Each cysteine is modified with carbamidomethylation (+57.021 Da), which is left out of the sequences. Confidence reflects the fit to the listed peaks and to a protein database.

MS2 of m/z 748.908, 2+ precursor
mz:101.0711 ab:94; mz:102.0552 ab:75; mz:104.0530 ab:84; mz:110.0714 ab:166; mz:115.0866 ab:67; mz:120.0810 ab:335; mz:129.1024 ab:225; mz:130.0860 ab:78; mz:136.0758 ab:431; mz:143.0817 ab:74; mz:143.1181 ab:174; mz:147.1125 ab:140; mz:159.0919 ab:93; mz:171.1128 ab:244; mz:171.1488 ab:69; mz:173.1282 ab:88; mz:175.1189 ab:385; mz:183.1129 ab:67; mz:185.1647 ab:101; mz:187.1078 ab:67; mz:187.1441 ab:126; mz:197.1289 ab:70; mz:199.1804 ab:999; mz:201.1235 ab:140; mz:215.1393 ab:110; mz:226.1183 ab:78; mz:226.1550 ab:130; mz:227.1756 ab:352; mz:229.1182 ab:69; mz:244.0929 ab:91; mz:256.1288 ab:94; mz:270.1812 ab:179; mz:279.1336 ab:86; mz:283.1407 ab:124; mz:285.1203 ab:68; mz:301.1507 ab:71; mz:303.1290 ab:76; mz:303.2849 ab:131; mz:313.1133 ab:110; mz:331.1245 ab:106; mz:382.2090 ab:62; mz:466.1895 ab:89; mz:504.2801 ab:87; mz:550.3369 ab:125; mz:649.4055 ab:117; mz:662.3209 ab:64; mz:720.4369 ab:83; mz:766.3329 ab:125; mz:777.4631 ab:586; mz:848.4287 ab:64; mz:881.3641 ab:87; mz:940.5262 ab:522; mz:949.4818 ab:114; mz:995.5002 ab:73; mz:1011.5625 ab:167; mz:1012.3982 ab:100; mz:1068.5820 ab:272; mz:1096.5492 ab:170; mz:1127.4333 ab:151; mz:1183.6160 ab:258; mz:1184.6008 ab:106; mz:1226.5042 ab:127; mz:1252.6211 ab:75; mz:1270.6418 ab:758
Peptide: LISN(deam)GAYGAVYLVR
Confidence: confident
Mods: deamidation on N4 | Molecular formula: C69H109N17O20 | Theoretical neutral mass: 1495.8035 Da | Explained intensity: 57% | Bond coverage: 10 of 13 | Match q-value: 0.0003 | Residues whose order the peaks leave open: Y11-V13
Peaks accounted for:
199.18,a2+
1270.64,y12+
777.46,y7+
940.53,y8+
136.08,immonium Y
175.12,y1+
227.18,b2+
1068.58,y10+
1183.62,y11+
171.11,internal AV
143.12,internal AV-CO
1011.56,y9+
201.12,internal IS
550.34,y4+
649.41,y5+
331.12,internal SN(deam)GA
244.09,internal N(deam)GA
173.13,internal IS-CO
720.44,y6+
1252.62,y12-H2O+
183.11,internal IS-H2O

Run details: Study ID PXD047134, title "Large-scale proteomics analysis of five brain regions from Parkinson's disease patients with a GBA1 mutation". The sample originates from Homo sapiens. The sample: material: brain tissue; clinical group: idiopathic Parkinson's disease. Digestion was done with trypsin. Fragmentation by HCD; spectra measured on Q Exactive HF.